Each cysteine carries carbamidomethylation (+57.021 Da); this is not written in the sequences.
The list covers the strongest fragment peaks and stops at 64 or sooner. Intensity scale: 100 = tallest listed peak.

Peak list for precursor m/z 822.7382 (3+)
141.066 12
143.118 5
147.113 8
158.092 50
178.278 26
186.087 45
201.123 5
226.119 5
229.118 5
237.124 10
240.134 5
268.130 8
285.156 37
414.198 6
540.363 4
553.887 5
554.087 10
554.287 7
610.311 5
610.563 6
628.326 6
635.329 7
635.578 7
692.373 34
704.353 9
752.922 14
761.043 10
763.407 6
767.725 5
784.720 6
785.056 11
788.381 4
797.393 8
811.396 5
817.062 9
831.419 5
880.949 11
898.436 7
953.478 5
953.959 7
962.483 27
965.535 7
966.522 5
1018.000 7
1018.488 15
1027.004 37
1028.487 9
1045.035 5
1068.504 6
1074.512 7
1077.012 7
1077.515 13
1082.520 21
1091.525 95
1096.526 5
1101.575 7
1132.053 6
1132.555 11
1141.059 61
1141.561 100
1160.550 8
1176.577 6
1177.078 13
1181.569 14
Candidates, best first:
* NAVEEYVYDFRDRLGTVYEK (prob. 99%)
Theoretical neutral mass: 2465.1863 Da | Error: +2.6 ppm | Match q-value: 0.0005 | Precursor neutral mass: 2465.193 Da
Fragment ions: y1 147.113, y8 965.535, y11^2 692.373, y13^2 831.419, y14^2 880.949, y15^2 962.483, y16^2 1027.004, y17^2 1091.525, y18^2 1141.059, y18^3 761.043, y19^2 1176.577, y19^3 784.720, b2 186.087, b3 285.156, b4 414.198, b19^2 1160.550, y15-H2O^2 953.478, y16-H2O^2 1018.000, y16-NH3^2 1018.488, y17-H2O^2 1082.520, y18-H2O^2 1132.053, y18-NH3^2 1132.555, b3-NH3 268.130, a2 158.092, precursor-NH3^3 817.062, int. TV 201.123, int. VE 229.118, y19^3 13C 785.056, y18^2 13C 1141.561, y19^2 13C 1177.078

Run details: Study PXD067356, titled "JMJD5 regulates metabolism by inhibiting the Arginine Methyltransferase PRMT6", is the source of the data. Organisms in this study: Homo sapiens and Mus musculus. Experimental condition: genotype: JMJD5 wild type. Digestion protease: trypsin. Tandem mass spectra were obtained on Orbitrap Fusion Lumos by means of HCD fragmentation.